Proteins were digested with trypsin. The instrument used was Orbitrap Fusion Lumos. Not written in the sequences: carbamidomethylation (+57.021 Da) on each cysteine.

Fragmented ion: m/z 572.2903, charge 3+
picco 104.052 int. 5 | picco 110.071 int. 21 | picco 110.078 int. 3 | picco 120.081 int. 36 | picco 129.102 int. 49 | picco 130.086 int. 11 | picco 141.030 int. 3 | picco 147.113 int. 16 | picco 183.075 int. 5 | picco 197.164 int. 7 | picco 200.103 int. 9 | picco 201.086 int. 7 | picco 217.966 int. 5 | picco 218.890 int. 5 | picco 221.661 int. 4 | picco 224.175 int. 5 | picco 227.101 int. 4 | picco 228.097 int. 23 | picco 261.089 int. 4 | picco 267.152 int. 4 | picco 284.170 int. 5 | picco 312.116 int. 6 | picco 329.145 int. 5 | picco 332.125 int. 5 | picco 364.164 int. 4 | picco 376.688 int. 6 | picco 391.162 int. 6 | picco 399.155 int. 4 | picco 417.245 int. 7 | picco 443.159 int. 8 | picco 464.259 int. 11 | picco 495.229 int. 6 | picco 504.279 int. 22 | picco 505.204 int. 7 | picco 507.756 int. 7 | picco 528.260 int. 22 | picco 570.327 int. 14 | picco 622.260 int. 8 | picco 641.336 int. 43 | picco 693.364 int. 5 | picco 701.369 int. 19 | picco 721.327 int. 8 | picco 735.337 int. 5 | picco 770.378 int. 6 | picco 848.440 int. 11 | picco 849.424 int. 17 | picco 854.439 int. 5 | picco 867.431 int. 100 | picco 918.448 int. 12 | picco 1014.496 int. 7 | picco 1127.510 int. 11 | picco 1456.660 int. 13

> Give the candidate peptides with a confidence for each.
1) KIQAEMFPEHSGNVK - confident

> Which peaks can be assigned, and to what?
y8	867.431
y1-H2O	129.102
y6	641.336
imm(F)	120.081
y5	504.279
imm(H)	110.071
b6	701.369
y8-H2O	849.424
y1	147.113
b5	570.327
y13-NH3	1456.660
y10-H2O	1127.510
y1-NH3	130.086
b7	848.440
QA internal	200.103
PEHSGN internal	622.260
y9	1014.496
y9 2+	507.756
y4	417.245
AE internal	201.086
y7	770.378
y7-H2O 2+	376.688
AE-H2O internal	183.075
imm(M)	104.052
QAE internal	329.145
b2-H2O	224.175
b13 2+	735.337
AEM internal	332.125
EM internal	261.089
PE internal	227.101
PEH internal	364.164